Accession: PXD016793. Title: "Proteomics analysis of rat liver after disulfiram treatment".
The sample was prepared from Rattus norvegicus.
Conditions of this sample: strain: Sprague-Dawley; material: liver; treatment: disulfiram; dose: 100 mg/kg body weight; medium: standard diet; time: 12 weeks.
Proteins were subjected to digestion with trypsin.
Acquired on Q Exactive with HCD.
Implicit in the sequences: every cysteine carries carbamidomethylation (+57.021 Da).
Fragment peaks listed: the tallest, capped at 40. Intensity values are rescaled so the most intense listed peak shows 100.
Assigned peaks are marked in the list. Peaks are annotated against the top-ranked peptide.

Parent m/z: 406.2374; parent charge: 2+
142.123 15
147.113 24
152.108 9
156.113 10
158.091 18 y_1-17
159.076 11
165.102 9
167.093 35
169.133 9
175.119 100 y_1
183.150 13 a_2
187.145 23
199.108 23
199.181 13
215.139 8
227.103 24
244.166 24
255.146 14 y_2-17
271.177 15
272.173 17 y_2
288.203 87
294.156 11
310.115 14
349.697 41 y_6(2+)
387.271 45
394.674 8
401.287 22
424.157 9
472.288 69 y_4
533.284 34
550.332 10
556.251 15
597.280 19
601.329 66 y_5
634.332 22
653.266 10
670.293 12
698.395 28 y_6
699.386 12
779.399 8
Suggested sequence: IPESLPR
Reliability: 0.70
Close rivals: LPESIPR [0.25]
The sequence fits with Ile and with Leu.
Neutral mass: 810.460 Da